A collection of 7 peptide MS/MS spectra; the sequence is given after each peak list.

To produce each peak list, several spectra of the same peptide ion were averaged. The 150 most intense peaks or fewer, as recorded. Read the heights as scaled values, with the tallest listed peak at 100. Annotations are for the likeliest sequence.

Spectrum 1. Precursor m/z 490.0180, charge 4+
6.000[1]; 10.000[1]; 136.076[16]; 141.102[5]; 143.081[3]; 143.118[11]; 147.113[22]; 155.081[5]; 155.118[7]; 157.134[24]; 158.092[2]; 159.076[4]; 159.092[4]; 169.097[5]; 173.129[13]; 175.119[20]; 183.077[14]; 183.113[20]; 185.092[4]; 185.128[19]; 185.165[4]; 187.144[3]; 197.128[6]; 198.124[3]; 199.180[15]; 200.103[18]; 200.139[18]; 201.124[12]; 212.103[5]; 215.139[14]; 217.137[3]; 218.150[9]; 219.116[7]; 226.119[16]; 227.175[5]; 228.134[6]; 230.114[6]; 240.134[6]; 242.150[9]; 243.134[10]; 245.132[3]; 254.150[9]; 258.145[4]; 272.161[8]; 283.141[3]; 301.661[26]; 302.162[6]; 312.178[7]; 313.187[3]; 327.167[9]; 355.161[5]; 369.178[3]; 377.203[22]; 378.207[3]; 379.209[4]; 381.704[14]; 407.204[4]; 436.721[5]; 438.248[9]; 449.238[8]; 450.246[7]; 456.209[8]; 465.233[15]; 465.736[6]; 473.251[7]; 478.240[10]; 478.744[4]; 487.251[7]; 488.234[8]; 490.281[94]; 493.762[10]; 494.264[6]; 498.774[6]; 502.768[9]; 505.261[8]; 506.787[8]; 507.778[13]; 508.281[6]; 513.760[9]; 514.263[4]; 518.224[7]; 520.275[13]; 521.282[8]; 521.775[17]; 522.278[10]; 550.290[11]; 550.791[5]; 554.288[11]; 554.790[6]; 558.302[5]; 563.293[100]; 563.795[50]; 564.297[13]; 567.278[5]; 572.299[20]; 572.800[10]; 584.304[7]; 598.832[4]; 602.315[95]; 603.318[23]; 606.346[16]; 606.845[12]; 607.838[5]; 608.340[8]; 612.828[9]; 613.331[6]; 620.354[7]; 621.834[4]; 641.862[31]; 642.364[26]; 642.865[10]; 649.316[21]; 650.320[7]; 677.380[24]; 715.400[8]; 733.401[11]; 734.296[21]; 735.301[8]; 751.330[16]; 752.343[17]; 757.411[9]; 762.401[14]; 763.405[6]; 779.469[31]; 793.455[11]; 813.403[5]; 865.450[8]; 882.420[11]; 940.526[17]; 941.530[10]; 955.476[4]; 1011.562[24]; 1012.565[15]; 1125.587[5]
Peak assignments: 143.12 [a2]; 147.11 [y1]; 242.15 [b3]; 254.15 [internal GLT-H2O]; 258.15 [y2-H2O]; 272.16 [internal GLT]; 301.66 [y5 2+]; 302.16 [y5 2+ isotope]; 313.19 [b4]; 327.17 [internal PQT]; 377.20 [y3]; 378.21 [y3 isotope]; 379.21 [b8 2+]; 436.72 [b9 2+]; 456.21 [internal PQTE]; 465.23 [b10 2+]; 465.74 [b10 2+ isotope]; 487.25 [y4-H2O]; 488.23 [y4-NH3]; 505.26 [y4]; 521.78 [b11 2+]; 522.28 [b11 2+ isotope]; 563.29 [b12-H2O 2+]; 563.80 [b12-H2O 2+ isotope]; 564.30 [b12-H2O 2+ 2nd isotope]; 572.30 [b12 2+]; 572.80 [b12 2+ isotope]; 584.30 [y5-H2O]; 602.32 [y5]; 603.32 [y5 isotope]; 612.83 [b13-H2O 2+]; 613.33 [b13-H2O 2+ isotope]; 620.35 [b7]; 621.83 [b13 2+]; 715.40 [y6]; 757.41 [b8]; 1125.59 [b12-H2O]
Candidate: VAAAHAVHN[+0.9840]GLTVLPQTEK 99%
Share of listed intensity explained: 36% | Source protein: Hydroxycarboxylate dehydrogenase A (hcxA, P45579)

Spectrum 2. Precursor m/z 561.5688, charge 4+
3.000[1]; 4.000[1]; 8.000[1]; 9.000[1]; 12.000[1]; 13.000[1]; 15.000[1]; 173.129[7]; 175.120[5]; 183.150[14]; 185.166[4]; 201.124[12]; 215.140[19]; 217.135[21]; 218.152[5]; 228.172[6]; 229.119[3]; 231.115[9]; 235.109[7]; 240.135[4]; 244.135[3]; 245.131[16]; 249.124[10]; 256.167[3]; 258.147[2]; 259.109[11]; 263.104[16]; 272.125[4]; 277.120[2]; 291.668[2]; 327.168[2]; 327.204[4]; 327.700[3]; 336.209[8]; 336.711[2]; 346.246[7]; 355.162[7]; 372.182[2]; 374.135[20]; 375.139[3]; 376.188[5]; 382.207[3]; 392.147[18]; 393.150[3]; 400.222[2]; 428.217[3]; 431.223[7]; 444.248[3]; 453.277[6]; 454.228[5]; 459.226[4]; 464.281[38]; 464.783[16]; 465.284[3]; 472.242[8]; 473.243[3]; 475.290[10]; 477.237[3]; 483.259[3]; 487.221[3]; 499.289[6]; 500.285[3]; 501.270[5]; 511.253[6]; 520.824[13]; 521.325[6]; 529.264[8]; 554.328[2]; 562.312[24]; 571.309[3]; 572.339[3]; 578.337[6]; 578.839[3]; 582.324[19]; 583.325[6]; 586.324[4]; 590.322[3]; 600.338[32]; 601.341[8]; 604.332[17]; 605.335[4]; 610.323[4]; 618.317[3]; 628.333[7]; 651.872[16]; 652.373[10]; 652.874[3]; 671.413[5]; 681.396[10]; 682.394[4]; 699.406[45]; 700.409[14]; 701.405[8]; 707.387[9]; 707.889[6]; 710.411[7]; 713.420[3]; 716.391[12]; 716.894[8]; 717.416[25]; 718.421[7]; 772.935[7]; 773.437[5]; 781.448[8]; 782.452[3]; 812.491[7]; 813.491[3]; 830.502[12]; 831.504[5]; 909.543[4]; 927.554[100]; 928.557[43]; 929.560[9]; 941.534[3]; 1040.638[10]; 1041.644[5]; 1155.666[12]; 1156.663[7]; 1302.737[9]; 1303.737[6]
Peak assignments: 201.12 [y2-NH3]; 218.15 [y2]; 228.17 [b2]; 229.12 [internal DL]; 235.11 [internal FD-CO]; 240.14 [internal EK-H2O]; 249.12 [internal EF-CO]; 258.15 [internal EK]; 259.11 [internal EF-H2O]; 263.10 [internal FD]; 272.13 [internal VGD]; 277.12 [internal EF]; 291.67 [b6-H2O 2+]; 346.25 [y3]; 372.18 [internal LEE]; 374.14 [internal EFD-H2O]; 375.14 [internal EFD-H2O isotope]; 376.19 [internal FDL]; 392.15 [internal EFD]; 393.15 [internal EFD isotope]; 400.22 [internal KVGD]; 453.28 [internal PLLE]; 464.28 [y8 2+]; 464.78 [y8 2+ isotope]; 465.28 [y8 2+ 2nd isotope]; 473.24 [internal FDLP]; 475.29 [y4]; 499.29 [b5]; 500.29 [b5 isotope]; 520.82 [y9 2+]; 521.33 [y9 2+ isotope]; 572.34 [a6]; 578.34 [y10 2+]; 578.84 [y10 2+ isotope]; 582.32 [internal PLLEE]; 583.33 [internal PLLEE isotope]; 586.32 [y5-H2O]; 600.34 [b6]; 601.34 [b6 isotope]; 604.33 [y5]; 605.34 [y5 isotope]; 651.87 [y11 2+]; 652.37 [y11 2+ isotope]; 652.87 [y11 2+ 2nd isotope]; 671.41 [a7]; 681.40 [b7-H2O]; 682.39 [b7-H2O isotope]; 699.41 [b7]; 700.41 [b7 isotope]; 701.41 [b7 2nd isotope]; 707.39 [b13 2+]; 707.89 [b13 2+ isotope]; 710.41 [internal PLLEEK]; 716.39 [y12 2+]; 716.89 [y12 2+ isotope]; 717.42 [y6]; 718.42 [y6 isotope]; 772.94 [y13 2+]; 773.44 [y13 2+ isotope]; 812.49 [b8]; 813.49 [b8 isotope]; 830.50 [y7]; 831.50 [y7 isotope]; 909.54 [y8-H2O]; 927.55 [y8]; 928.56 [y8 isotope]; 929.56 [y8 2nd isotope]; 941.53 [b9]; 1040.64 [y9]; 1041.64 [y9 isotope]; 1155.67 [y10]; 1156.66 [y10 isotope]; 1302.74 [y11]; 1303.74 [y11 isotope]
Candidate: VKVGDTVIEFDLPLLEEKAK 99%
Share of listed intensity explained: 76% | Source protein: PTS system glucose-specific EIIA component (crr, P69783)

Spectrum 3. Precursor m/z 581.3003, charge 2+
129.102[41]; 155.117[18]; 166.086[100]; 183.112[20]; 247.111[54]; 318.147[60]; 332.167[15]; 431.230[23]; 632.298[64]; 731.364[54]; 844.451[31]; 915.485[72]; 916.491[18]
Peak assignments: 129.10 [y1-H2O]; 183.11 [b2-CH4SO]; 247.11 [b2]; 318.15 [b3]; 332.17 [internal M[+15.9949]AL]; 431.23 [b4]; 632.30 [y7]; 731.36 [y8]; 844.45 [y9]; 915.49 [y10]; 916.49 [y10 isotope]
Candidate: VM[+15.9949]ALVGENGAGK 90%
Share of listed intensity explained: 79% | Source protein: Ribose import ATP-binding protein RbsA (rbsA, P04983)

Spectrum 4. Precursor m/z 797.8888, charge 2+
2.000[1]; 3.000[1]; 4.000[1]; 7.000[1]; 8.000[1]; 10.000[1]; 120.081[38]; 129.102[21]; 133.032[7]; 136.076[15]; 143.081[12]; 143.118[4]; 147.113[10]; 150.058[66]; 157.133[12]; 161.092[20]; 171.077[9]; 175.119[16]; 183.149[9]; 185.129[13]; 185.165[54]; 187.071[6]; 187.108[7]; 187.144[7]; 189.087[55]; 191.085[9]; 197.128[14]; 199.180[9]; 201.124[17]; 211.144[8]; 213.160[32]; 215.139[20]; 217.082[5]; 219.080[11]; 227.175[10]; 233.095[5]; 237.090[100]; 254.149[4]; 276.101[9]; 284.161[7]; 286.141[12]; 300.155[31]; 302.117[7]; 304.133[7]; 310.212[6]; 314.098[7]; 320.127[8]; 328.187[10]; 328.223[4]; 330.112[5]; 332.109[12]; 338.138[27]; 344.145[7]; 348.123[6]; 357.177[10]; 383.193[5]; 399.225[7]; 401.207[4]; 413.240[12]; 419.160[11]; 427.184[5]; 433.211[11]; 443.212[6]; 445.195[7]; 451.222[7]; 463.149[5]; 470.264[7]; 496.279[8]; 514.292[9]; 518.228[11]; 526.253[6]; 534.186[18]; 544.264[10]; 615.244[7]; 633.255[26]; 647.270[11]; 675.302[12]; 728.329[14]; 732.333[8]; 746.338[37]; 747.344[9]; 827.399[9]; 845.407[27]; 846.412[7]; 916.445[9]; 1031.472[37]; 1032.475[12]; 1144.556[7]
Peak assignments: 150.06 [y1]; 161.09 [internal TS-CO]; 171.08 [internal TS-H2O]; 185.17 [a2]; 187.07 [internal AD]; 187.14 [internal LT-CO]; 189.09 [internal TS]; 197.13 [internal LT-H2O]; 199.18 [internal IL-CO]; 213.16 [b2]; 215.14 [internal LT]; 217.08 [internal DT]; 219.08 [y2-H2O]; 227.18 [internal IL]; 233.10 [internal TM]; 237.09 [y2]; 286.14 [internal VAD]; 300.16 [internal ADI]; 304.13 [internal TMA]; 310.21 [internal ILT-H2O]; 314.10 [internal DDT-H2O]; 320.13 [y3-H2O]; 328.19 [b3]; 328.22 [internal ILT]; 330.11 [internal DTM-H2O]; 332.11 [internal DDT]; 338.14 [y3]; 344.15 [internal LDD]; 348.12 [internal DTM]; 357.18 [internal AVAD]; 399.23 [internal VADI]; 413.24 [internal ADIL]; 419.16 [internal DTMA]; 433.21 [y4-H2O]; 443.21 [b4]; 445.20 [internal LDDT]; 451.22 [y4]; 463.15 [internal DDTM]; 526.25 [b5-H2O]; 544.26 [b5]; 675.30 [b6]; 728.33 [b7-H2O]; 746.34 [b7]; 747.34 [b7 isotope]; 827.40 [b8-H2O]; 845.41 [b8]; 846.41 [b8 isotope]; 916.45 [b9]; 1031.47 [b10]; 1032.48 [b10 isotope]; 1144.56 [b11]
Candidate: VLDDTMAVADILTSM 99%
Share of listed intensity explained: 71% | Source protein: Adenylosuccinate synthetase (purA, P0A7D4)

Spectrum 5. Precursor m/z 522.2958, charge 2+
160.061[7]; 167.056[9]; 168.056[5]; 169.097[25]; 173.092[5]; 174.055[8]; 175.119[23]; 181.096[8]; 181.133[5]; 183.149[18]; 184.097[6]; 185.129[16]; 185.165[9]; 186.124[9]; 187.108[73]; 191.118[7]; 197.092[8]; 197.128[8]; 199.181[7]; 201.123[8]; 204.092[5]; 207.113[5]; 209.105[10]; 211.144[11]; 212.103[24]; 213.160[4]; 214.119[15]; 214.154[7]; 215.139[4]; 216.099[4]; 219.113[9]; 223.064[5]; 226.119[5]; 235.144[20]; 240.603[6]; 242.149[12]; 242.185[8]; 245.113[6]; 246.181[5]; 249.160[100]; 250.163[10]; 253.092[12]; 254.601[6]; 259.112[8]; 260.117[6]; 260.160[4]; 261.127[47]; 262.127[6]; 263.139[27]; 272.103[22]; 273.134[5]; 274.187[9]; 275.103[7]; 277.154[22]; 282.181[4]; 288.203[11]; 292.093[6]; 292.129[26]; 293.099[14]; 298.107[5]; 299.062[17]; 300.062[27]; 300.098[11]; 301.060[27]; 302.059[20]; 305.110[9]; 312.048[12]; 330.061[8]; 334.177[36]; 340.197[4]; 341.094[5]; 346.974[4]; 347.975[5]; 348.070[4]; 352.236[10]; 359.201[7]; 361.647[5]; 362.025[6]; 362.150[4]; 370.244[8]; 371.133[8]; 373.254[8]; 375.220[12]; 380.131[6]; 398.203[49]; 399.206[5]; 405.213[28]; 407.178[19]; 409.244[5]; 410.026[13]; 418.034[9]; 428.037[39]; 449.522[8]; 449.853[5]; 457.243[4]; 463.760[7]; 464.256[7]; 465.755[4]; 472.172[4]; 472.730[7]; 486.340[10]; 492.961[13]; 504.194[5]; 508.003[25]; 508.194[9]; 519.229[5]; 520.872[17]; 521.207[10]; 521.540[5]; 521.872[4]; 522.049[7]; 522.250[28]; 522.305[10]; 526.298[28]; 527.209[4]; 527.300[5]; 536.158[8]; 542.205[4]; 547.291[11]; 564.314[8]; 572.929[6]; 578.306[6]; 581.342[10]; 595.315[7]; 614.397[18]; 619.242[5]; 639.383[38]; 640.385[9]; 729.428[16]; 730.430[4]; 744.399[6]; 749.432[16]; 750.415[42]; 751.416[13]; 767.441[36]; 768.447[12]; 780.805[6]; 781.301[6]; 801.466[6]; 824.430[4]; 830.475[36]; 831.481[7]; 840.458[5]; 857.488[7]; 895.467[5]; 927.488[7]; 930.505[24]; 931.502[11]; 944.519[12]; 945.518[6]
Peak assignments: 175.12 [y1]; 186.12 [a2]; 197.09 [b2-NH3]; 214.12 [b2]; 274.19 [y2]; 373.25 [y3]; 463.76 [y8-H2O 2+]; 464.26 [y8-H2O 2+ isotope]; 486.34 [y4]; 614.40 [y5]; 729.43 [y6]; 730.43 [y6 isotope]; 830.48 [y7]; 831.48 [y7 isotope]; 927.49 [y8-NH3]; 944.52 [y8]; 945.52 [y8 isotope]
Candidate: VNTDQLVVR 90%
Share of listed intensity explained: 11% | Source protein: CDP-diacylglycerol--serine O-phosphatidyltransferase PssA (pssA, P23830)

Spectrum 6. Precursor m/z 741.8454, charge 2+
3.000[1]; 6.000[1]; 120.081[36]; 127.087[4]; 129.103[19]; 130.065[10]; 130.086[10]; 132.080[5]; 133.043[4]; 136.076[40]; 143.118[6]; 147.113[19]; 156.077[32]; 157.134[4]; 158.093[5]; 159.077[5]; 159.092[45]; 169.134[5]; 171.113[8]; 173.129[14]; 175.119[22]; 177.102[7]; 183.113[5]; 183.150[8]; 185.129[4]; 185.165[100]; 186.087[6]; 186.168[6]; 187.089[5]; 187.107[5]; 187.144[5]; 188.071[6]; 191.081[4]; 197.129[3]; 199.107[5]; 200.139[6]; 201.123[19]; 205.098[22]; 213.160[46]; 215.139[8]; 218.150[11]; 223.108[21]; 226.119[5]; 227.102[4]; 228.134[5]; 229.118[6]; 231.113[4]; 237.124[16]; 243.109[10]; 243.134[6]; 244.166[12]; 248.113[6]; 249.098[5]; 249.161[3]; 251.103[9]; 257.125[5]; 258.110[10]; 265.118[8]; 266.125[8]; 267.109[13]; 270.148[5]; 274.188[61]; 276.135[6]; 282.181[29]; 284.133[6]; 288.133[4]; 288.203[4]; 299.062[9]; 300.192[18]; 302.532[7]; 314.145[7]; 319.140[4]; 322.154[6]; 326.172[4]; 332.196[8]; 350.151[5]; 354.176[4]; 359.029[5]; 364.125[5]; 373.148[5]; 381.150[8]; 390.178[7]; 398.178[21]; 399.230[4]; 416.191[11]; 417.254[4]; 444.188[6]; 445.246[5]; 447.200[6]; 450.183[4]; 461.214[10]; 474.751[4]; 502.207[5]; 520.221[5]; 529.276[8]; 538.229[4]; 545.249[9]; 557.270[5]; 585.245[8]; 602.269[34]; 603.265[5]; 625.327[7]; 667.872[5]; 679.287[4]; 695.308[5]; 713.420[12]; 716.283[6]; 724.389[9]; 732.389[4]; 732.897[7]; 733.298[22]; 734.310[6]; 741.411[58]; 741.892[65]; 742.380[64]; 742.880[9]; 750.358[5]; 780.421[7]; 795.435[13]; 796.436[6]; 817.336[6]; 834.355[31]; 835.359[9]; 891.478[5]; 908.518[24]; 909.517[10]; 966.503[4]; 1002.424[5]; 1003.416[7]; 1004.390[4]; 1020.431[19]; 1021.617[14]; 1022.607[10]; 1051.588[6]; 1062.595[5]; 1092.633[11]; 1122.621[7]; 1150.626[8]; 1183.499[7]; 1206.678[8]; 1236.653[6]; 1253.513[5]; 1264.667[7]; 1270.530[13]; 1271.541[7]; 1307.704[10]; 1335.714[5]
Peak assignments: 120.08 [F immonium]; 136.08 [Y immonium]; 156.08 [y1]; 159.09 [W immonium]; 173.13 [internal IS-CO]; 177.10 [internal GF-CO]; 183.11 [internal IS-H2O]; 185.17 [a2]; 186.17 [a2 isotope]; 201.12 [internal IS]; 205.10 [internal GF]; 213.16 [b2]; 223.11 [internal SY-CO]; 243.11 [internal NQ]; 251.10 [internal SY]; 266.13 [y2-H2O]; 267.11 [y2-NH3]; 282.18 [b3-H2O]; 284.13 [y2]; 288.13 [internal WT]; 300.19 [b3]; 319.14 [internal GFN]; 322.15 [internal YW-CO]; 350.15 [internal YW]; 381.15 [y3-NH3]; 390.18 [internal FNQ]; 398.18 [y3]; 445.25 [b4-H2O]; 447.20 [internal GFNQ]; 450.18 [internal MGFN]; 502.21 [y8-NH3 2+]; 538.23 [internal SYWT]; 545.25 [y4]; 585.25 [y5-NH3]; 602.27 [y5]; 603.27 [y5 isotope]; 716.28 [y6-NH3]; 733.30 [y6]; 734.31 [y6 isotope]; 817.34 [y7-NH3]; 834.36 [y7]; 835.36 [y7 isotope]; 1002.42 [y8-H2O]; 1003.42 [y8-NH3]; 1020.43 [y8]; 1183.50 [y9]; 1253.51 [y10-NH3]; 1270.53 [y10]; 1271.54 [y10 isotope]
Candidate: VISYWTMGFNQH 99%
Share of listed intensity explained: 45% | Source protein: Periplasmic nitrate reductase (napA, P33937)

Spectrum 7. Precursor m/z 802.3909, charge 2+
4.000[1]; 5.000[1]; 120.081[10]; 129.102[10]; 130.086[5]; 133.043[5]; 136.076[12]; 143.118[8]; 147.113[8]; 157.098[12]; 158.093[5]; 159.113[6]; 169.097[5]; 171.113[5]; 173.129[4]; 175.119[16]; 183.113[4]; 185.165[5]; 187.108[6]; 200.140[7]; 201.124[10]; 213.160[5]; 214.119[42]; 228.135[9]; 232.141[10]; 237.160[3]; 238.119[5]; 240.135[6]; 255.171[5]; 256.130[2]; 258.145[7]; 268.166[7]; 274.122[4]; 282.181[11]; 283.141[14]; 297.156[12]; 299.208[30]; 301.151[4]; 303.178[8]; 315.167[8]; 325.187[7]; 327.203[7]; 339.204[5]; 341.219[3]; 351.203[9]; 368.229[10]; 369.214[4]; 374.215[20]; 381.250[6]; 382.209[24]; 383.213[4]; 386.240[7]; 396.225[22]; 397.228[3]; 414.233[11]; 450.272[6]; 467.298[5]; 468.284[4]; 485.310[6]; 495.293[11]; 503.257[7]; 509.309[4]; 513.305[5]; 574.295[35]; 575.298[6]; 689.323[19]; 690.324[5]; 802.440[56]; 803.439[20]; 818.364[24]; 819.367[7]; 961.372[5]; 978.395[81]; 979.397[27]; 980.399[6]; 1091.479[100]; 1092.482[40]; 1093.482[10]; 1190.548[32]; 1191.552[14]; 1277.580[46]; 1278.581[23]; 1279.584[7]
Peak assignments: 129.10 [a2]; 133.04 [C(cam) immonium]; 143.12 [internal GL-CO]; 157.10 [b2]; 158.09 [y1-NH3]; 159.11 [internal SV-CO]; 169.10 [internal SV-H2O]; 171.11 [internal GL]; 173.13 [internal LS-CO]; 175.12 [y1]; 183.11 [internal LS-H2O]; 185.17 [internal VL-CO]; 187.11 [internal SV]; 201.12 [internal LS]; 213.16 [internal VL]; 214.12 [b3]; 228.14 [internal GGL]; 232.14 [y2]; 240.14 [internal GLS-H2O]; 258.15 [internal GLS]; 274.12 [internal LC[+57.0215]]; 299.21 [a4]; 303.18 [y3]; 315.17 [internal GGLS]; 327.20 [b4]; 374.22 [y4]; 386.24 [a5]; 396.23 [b5-H2O]; 397.23 [b5-H2O isotope]; 414.23 [b5]; 485.31 [a6]; 495.29 [b6-H2O]; 503.26 [y5]; 513.31 [b6]; 574.30 [y6]; 575.30 [y6 isotope]; 689.32 [y7]; 690.32 [y7 isotope]; 818.36 [y8]; 819.37 [y8 isotope]; 961.37 [y9-NH3]; 978.40 [y9]; 979.40 [y9 isotope]; 980.40 [y9 2nd isotope]; 1091.48 [y10]; 1092.48 [y10 isotope]; 1093.48 [y10 2nd isotope]; 1190.55 [y11]; 1191.55 [y11 isotope]; 1277.58 [y12]; 1278.58 [y12 isotope]; 1279.58 [y12 2nd isotope]
Candidate: VGGLSVLC[+57.0215]EDAEAAGR 99%
Share of listed intensity explained: 75%

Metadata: Derived from Escherichia coli. Fragmentation used: HCD.